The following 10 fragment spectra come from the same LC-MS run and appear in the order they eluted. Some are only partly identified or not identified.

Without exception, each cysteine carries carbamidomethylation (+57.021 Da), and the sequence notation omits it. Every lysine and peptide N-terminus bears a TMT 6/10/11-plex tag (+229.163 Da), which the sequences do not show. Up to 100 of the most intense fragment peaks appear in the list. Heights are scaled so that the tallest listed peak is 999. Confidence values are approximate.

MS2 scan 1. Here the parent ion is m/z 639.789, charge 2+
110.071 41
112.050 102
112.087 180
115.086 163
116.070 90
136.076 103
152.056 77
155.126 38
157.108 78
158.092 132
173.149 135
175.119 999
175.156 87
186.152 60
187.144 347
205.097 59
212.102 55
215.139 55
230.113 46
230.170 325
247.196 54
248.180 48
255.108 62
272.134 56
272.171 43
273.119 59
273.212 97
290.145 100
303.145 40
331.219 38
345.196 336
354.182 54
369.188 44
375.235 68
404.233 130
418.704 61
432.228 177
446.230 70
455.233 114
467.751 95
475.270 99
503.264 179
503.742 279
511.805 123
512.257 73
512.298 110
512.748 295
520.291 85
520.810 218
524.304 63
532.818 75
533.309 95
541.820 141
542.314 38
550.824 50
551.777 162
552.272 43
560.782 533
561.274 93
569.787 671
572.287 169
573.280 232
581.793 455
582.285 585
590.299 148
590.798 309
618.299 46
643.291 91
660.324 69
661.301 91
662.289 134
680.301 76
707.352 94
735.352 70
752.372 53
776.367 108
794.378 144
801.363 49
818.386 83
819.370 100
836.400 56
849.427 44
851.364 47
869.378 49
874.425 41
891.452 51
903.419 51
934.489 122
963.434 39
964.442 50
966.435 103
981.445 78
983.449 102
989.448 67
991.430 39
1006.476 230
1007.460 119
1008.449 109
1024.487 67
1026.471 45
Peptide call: DSAS(+79.97)YRDR - near certain
Modified residues: phosphorylation on S4 | Monoisotopic mass: 1277.5604 Da | Matched intensity: 33% | Organism: Homo sapiens
Peak annotations:
- R-17 immonium, 112.087
- Y immonium, 136.076
- y1-18, 157.108
- y1-17, 158.092
- y1, 175.119
- tag ion, 230.170
- y2-18, 272.134
- y2-17, 273.119
- y2, 290.145
- b1, 345.196
- a2, 404.233
- y7-98^2+, 418.704
- b2, 432.228
- b6-98^2+, 446.230
- a3, 475.270
- b3, 503.264
- b7-98^2+, 503.742
- b4-98, 572.287
- parent-98^2+, 590.798
- b5-98, 735.352
- y7-98, 836.400
- b6-98, 891.452
- b7-98, 1006.476

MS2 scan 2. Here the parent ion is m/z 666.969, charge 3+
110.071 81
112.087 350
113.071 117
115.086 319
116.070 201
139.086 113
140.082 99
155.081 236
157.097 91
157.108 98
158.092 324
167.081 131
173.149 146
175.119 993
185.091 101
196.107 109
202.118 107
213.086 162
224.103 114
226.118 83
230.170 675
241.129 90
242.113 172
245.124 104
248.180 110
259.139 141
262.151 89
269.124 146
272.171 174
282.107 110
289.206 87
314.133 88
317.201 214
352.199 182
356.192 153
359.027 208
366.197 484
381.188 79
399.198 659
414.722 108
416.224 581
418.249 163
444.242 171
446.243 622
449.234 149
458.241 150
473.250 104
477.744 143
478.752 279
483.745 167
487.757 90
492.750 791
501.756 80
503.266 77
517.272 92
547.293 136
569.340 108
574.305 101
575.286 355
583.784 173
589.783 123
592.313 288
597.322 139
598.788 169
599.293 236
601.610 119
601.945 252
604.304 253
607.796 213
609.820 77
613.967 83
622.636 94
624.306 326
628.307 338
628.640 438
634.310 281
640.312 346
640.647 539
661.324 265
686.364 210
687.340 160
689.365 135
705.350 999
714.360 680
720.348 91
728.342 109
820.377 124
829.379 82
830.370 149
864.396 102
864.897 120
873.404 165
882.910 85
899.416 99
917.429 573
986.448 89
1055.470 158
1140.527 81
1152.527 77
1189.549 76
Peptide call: SEERPSS(+79.97)PDTSTPGSR - very likely / SEERPS(+79.97)SPDTSTPGSR - long shot
These differ only in where the modification sits.
Modified residues: phosphorylation on S7 | Monoisotopic mass: 1997.8894 Da | Matched intensity: 57%
Peak annotations for the leading candidate:
- R-17 immonium, 112.087
- int(PG), 155.081
- int(PS-28), 157.097
- y1-18, 157.108
- y1-17, 158.092
- int(PS-18), 167.081
- y1, 175.119
- int(PS), 185.091
- int(PD), 213.086
- int(PGS-18), 224.103
- tag ion, 230.170
- int(PGS), 242.113
- y2-17, 245.124
- y5^2+, 259.139
- y2, 262.151
- a1, 289.206
- int(PDT), 314.133
- b1, 317.201
- b4^2+, 366.197
- y4-17, 399.198
- b5^2+, 414.722
- y4, 416.224
- a2, 418.249
- b2, 446.243
- b6-18^2+, 449.234
- b6^2+, 458.241
- b7-98^2+, 492.750
- y5, 517.272
- a3, 547.293
- b3, 575.286
- b9-98^2+, 598.788
- b9-98^2+ iso1, 599.293
- y6, 604.304
- parent-98^3+, 634.310
- y7-18, 687.340
- y7, 705.350
- b4-17, 714.360
- y14-98^2+, 728.342
- y8, 820.377
- y9-18, 899.416
- y9, 917.429
- y10-98, 986.448

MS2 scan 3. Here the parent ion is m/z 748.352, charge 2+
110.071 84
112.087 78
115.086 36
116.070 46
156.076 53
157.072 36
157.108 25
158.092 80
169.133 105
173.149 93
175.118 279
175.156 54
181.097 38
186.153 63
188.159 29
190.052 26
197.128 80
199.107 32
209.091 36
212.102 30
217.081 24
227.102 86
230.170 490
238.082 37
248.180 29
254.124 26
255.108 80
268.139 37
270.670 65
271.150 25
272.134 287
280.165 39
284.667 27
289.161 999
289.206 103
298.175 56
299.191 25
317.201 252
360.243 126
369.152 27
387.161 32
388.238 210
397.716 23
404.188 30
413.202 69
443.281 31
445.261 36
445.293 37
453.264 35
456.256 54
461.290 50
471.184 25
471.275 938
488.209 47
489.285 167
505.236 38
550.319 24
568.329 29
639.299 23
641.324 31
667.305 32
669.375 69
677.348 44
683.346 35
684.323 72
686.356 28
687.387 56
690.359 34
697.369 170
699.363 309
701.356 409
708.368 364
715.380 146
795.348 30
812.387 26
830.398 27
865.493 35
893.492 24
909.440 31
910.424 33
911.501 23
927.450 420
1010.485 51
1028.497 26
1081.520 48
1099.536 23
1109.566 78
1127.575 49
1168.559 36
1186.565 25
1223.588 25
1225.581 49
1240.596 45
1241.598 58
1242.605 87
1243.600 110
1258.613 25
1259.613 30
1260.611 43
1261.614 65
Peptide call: SAT(+79.97)PEPVTDNR - near certain
Modified residues: phosphorylation on T3 | Monoisotopic mass: 1494.6918 Da | Matched intensity: 68% | Organism: Homo sapiens
Peak annotations:
- R-17 immonium, 112.087
- y1-18, 157.108
- y1-17, 158.092
- int(PV-28), 169.133
- y1, 175.118
- int(PV), 197.128
- int(PE-28), 199.107
- int(PE-18), 209.091
- int(TD), 217.081
- int(PE), 227.102
- tag ion, 230.170
- y2-18, 271.150
- y2-17, 272.134
- int(PVT-18), 280.165
- y2, 289.161
- a1, 289.206
- int(PVT), 298.175
- b1, 317.201
- a2, 360.243
- y3-17, 387.161
- b2, 388.238
- y3, 404.188
- int(PVTD), 413.202
- b3-98, 471.275
- y4-17, 488.209
- y4, 505.236
- b4-98, 568.329
- int(PEPVTD), 639.299
- y6-18, 683.346
- y6-17, 684.323
- b5-98, 697.369
- parent-98^2+, 699.363
- y6, 701.356
- b5, 795.348
- y7-18, 812.387
- y7, 830.398
- b7-98, 893.492
- y8-18, 909.440
- y8-17, 910.424
- y8, 927.450
- y9-98, 1010.485
- y10-98, 1081.520
- b9-98, 1109.566

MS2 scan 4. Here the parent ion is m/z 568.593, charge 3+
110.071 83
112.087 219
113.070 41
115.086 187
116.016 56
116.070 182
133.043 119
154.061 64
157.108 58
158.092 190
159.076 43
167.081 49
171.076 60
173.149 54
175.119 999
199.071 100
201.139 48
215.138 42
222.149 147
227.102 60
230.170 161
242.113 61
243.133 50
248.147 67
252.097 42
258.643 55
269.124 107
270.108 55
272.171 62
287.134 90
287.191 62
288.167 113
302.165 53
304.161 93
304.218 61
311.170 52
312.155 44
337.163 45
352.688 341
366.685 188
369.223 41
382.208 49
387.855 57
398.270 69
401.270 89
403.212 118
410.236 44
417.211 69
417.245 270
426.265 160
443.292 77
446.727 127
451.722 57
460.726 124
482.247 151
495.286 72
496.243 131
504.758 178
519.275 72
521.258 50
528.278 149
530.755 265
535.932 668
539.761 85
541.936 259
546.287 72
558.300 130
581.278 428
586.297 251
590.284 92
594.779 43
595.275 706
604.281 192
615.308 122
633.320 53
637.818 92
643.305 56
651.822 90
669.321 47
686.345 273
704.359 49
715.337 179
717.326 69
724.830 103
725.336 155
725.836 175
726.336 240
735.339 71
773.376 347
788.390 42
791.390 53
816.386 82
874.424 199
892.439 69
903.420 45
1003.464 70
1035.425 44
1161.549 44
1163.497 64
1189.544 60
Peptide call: GRCETSAS(+79.97)ELER - very likely
Modified residues: phosphorylation on S8 | Monoisotopic mass: 1702.7549 Da | Matched intensity: 55% | Organism: Homo sapiens
Peak annotations:
- R-17 immonium, 112.087
- C(cam) immonium, 133.043
- y1-18, 157.108
- y1-17, 158.092
- int(SA), 159.076
- y1, 175.119
- int(EL-28), 215.138
- b2^2+, 222.149
- tag ion, 230.170
- int(EL), 243.133
- y2-17, 287.134
- b1, 287.191
- b3^2+, 302.165
- y2, 304.161
- b4^2+, 366.685
- b5^2+, 417.211
- y3, 417.245
- b2-17, 426.265
- b2, 443.292
- b6-18^2+, 451.722
- b6^2+, 460.726
- b7^2+, 496.243
- y4-18, 528.278
- b8-98^2+, 530.755
- parent-98^3+, 535.932
- y4, 546.287
- b3-17, 586.297
- b9-98^2+, 595.275
- y5-98, 615.308
- b10-98^2+, 651.822
- y6-98, 686.345
- b4-17, 715.337
- y7-98, 773.376
- b5-17, 816.386
- y8-98, 874.424
- b6-17, 903.420
- y9-98, 1003.464
- y10-98, 1163.497
- b9-98, 1189.544

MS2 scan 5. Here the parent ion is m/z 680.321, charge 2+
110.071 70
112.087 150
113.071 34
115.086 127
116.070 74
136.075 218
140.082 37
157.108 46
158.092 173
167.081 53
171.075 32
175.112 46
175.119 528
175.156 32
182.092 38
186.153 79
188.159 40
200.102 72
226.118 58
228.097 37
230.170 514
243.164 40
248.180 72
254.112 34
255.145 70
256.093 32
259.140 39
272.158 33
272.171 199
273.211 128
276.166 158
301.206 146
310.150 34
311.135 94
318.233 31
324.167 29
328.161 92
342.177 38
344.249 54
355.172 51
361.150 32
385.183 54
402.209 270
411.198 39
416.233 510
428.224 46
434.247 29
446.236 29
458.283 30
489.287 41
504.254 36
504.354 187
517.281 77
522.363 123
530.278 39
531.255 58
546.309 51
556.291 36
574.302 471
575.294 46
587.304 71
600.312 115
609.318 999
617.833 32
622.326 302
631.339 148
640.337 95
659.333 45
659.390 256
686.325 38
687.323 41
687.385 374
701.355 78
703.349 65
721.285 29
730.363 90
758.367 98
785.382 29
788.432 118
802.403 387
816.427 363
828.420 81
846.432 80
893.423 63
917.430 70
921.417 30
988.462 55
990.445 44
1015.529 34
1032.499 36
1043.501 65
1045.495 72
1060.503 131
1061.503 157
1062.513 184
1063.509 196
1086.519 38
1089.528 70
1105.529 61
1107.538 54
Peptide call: ADTGLETS(+79.97)TR - very likely / ADTGLET(+79.97)STR - long shot
These differ only in where the modification sits.
Modified residues: phosphorylation on S8 | Monoisotopic mass: 1358.6282 Da | Matched intensity: 38% | Organism: Homo sapiens
Peak annotations for the leading candidate:
- R-17 immonium, 112.087
- y1-18, 157.108
- y1-17, 158.092
- y1, 175.119
- tag ion, 230.170
- y2-17, 259.140
- int(TGL), 272.158
- a1, 273.211
- y2, 276.166
- b1, 301.206
- b2, 416.233
- y4-98, 446.236
- a3, 489.287
- b3, 517.281
- a4, 546.309
- b4-18, 556.291
- b4, 574.302
- a5, 659.390
- b5, 687.385
- a6, 788.432
- b6, 816.427
- y8-98, 846.432

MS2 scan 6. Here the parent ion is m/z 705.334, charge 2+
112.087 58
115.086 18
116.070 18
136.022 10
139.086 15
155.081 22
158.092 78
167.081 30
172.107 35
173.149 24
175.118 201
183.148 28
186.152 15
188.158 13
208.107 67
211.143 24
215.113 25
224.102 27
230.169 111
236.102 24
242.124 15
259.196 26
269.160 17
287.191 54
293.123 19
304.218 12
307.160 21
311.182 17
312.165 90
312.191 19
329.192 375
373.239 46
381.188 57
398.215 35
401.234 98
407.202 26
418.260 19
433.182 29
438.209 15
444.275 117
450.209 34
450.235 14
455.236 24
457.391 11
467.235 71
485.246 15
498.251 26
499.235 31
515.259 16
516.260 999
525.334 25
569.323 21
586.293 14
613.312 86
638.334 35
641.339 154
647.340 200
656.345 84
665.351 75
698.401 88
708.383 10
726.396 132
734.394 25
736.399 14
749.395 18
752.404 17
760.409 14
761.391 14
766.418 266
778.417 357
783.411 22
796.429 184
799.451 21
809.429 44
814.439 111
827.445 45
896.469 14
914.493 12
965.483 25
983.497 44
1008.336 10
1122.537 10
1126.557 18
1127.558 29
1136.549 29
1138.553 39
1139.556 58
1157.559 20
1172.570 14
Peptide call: GNDPLTSS(+79.97)PGR - very likely
Modified residues: phosphorylation on S8 | Monoisotopic mass: 1408.6551 Da | Matched intensity: 56% | Organism: Homo sapiens
Peak annotations:
- R-17 immonium, 112.087
- int(PG), 155.081
- y1-17, 158.092
- y1, 175.118
- int(PL-28), 183.148
- int(PL), 211.143
- y2-17, 215.113
- tag ion, 230.169
- a1, 259.196
- b1, 287.191
- y3-18, 311.182
- y3-17, 312.165
- int(PLT), 312.191
- y3, 329.192
- a2, 373.239
- y4-98, 398.215
- b2, 401.234
- y5-98, 485.246
- b3-18, 498.251
- b3-17, 499.235
- b3, 516.260
- y6-98, 586.293
- b4, 613.312
- parent-98^2+, 656.345
- a5, 698.401
- b5-18, 708.383
- b5, 726.396
- y8-98, 796.429
- a6, 799.451
- b6-18, 809.429
- b6, 827.445
- b7-18, 896.469
- b8-98, 983.497

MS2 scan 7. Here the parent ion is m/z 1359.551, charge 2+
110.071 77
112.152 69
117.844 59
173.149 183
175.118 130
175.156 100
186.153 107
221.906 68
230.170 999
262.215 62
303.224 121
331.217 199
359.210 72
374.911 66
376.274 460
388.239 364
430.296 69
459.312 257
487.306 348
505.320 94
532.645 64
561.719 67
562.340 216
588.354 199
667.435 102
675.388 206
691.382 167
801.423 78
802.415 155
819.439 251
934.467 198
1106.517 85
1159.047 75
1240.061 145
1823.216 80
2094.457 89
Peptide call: TGVTST(+79.97)S(+79.97)DSEEEGDDQEGEK - long shot / TGVTSTS(+79.97)DS(+79.97)EEEGDDQEGEK - long shot / TGVTST(+79.97)SDS(+79.97)EEEGDDQEGEK - long shot
These differ only in where the modification sits.
Organism: Homo sapiens
Peak annotations for the leading candidate:
- tag ion, 230.170
- a1, 303.224
- b1, 331.217
- y1, 376.274
- b2, 388.239
- a3, 459.312
- b3, 487.306
- y2, 505.320
- y3, 562.340
- b4, 588.354
- b5, 675.388
- y4, 691.382
- y5-18, 801.423
- y5-17, 802.415
- y5, 819.439
- y6, 934.467
- y8, 1106.517

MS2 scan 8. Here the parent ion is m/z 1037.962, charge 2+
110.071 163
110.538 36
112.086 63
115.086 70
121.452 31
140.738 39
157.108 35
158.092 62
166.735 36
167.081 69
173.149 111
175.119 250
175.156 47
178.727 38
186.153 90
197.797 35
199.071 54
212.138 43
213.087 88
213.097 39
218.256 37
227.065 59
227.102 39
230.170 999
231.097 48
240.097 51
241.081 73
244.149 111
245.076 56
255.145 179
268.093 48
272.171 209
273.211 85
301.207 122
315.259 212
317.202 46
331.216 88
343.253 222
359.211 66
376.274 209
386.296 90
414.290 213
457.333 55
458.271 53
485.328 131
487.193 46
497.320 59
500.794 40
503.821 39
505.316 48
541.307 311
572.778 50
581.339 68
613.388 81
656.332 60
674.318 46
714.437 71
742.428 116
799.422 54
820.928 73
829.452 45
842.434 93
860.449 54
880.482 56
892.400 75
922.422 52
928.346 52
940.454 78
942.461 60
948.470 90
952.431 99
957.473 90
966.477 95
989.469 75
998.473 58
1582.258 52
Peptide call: LAAQESS(+79.97)ETEDM(+15.99)SVPR - toss-up / LAAQESSET(+79.97)EDM(+15.99)SVPR - long shot / LAAQES(+79.97)SETEDM(+15.99)SVPR - long shot
These differ only in where the modification sits.
Organism: Homo sapiens
Peak annotations for the leading candidate:
- R-17 immonium, 112.086
- y1-18, 157.108
- y1-17, 158.092
- y1, 175.119
- tag ion, 230.170
- y2-17, 255.145
- y2, 272.171
- a1, 315.259
- b1, 343.253
- a2, 386.296
- b2, 414.290
- a3, 457.333
- y4, 458.271
- b3, 485.328
- y5-64, 541.307
- b4, 613.388
- y6-64, 656.332
- a5, 714.437
- b5, 742.428
- b6, 829.452

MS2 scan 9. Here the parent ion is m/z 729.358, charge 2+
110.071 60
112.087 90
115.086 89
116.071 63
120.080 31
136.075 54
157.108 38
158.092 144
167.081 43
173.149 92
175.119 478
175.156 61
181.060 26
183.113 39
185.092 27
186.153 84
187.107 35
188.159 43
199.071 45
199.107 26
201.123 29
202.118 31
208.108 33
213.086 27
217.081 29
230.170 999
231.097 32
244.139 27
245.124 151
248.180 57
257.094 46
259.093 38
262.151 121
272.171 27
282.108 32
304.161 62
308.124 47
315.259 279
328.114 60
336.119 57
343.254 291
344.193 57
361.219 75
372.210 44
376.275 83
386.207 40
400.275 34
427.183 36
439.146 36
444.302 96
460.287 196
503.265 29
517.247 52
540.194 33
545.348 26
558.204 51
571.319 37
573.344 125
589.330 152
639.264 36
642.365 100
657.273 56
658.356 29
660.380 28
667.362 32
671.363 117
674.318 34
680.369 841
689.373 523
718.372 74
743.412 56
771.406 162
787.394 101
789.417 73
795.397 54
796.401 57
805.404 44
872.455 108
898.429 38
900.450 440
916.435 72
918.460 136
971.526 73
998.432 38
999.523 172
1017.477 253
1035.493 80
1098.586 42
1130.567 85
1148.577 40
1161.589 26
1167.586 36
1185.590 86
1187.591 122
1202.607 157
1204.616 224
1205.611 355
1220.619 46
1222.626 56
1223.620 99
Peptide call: ITES(+79.97)EEVVSR - near certain
Modified residues: phosphorylation on S4 | Monoisotopic mass: 1456.7013 Da | Matched intensity: 56% | Organism: Homo sapiens
Peak annotations:
- R-17 immonium, 112.087
- y1-18, 157.108
- y1-17, 158.092
- y1, 175.119
- int(VS), 187.107
- int(TE-18), 213.086
- tag ion, 230.170
- int(TE), 231.097
- y2-18, 244.139
- y2-17, 245.124
- int(EE), 259.093
- y2, 262.151
- a1, 315.259
- b1, 343.254
- y3-17, 344.193
- y3, 361.219
- b2, 444.302
- y4, 460.287
- a3, 545.348
- y5-18, 571.319
- b3, 573.344
- y5, 589.330
- b4-98, 642.365
- parent-98^2+, 680.369
- y6, 718.372
- b5-98, 771.406
- y7-98, 787.394
- b6-98, 900.450
- y8-98, 916.435
- b6, 998.432
- b7-98, 999.523
- y9-98, 1017.477
- b8-98, 1098.586

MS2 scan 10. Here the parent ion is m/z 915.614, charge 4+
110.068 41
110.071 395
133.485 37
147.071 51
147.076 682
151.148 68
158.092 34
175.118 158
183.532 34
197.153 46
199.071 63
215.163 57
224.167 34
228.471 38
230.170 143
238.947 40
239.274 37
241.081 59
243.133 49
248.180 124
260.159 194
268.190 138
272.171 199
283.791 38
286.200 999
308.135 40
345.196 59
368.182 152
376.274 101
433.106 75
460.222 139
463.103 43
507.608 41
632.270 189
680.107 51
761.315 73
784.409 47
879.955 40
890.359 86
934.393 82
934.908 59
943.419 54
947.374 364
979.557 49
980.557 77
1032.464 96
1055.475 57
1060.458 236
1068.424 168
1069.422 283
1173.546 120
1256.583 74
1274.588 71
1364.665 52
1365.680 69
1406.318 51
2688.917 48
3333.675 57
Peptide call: DDGDEEGLLTHS(+79.97)EEELEHS(+79.97)QDTDADDGALQ - toss-up / DDGDEEGLLTHS(+79.97)EEELEHSQDT(+79.97)DADDGALQ - toss-up / DDGDEEGLLTHSEEELEHS(+79.97)QDT(+79.97)DADDGALQ - long shot
These differ only in where the modification sits.
Organism: Homo sapiens
Peak annotations for the leading candidate:
- H immonium, 110.071
- y1, 147.076
- tag ion, 230.170
- y2-17, 243.133
- y2, 260.159
- b1, 345.196
- b2, 460.222
- b4, 632.270
- b5, 761.315
- b6, 890.359
- b15-98^2+, 934.393
- b7, 947.374
- a8, 1032.464
- b8, 1060.458
- b9, 1173.546
- b10-18, 1256.583
- b10, 1274.588

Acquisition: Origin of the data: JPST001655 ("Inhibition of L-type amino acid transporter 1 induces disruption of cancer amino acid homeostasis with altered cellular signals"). The sample was taken from Homo sapiens. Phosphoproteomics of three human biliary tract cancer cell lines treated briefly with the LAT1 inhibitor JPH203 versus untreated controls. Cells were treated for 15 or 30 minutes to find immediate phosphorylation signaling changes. Tryptic phosphopeptides enriched by Fe(III)-IMAC, TMT 10-plex labeled, mixed, high pH C18 fractionated; nano LC-MS/MS on Q Exactive, MS2-based TMT quantitation. The sample: material: biliary tract cancer cells; strain: KKU-100; time: 15 min; extract: Fe(III)-IMAC phosphopeptide enrichment. The enzyme used for digestion was trypsin. The experiment used Q Exactive as its mass spectrometer.